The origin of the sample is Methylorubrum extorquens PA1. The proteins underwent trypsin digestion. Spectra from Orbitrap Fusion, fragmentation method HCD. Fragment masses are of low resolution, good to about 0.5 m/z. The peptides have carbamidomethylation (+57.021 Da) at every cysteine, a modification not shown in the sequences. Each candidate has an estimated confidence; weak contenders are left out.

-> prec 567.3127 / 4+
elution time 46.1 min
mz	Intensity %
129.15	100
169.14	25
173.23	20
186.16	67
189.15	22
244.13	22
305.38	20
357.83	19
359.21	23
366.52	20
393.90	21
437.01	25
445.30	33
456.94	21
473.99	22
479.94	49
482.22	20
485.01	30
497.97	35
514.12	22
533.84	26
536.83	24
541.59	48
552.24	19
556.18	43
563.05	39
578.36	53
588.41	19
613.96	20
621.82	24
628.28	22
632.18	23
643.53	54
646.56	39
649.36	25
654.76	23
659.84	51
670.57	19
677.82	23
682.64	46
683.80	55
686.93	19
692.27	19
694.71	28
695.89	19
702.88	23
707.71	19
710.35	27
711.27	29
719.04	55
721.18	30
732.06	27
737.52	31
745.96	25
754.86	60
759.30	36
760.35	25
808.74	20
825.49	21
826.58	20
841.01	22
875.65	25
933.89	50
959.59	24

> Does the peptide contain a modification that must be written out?
Nope.

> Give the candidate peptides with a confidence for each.
GKSEDEIAEILKKPPTKPSQA
Match confidence: confident
Close rivals: none

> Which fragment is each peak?
* 169.14 = b2-NH3+
* 186.16 = b2+
* 479.94 = y13+++
* 536.83 = b10++
* 541.59 = y10++
* 563.05 = parent-H2O++++
* 628.28 = b6-H2O+
* 654.76 = y12++ or b18+++
* 683.80 = b19+++
* 694.71 = y19+++
* 719.04 = y13++
* 737.52 = y20+++
* 754.86 = y14++
* 759.30 = b7+
* 825.49 = y8+
* 875.65 = y16++
* 959.59 = b9+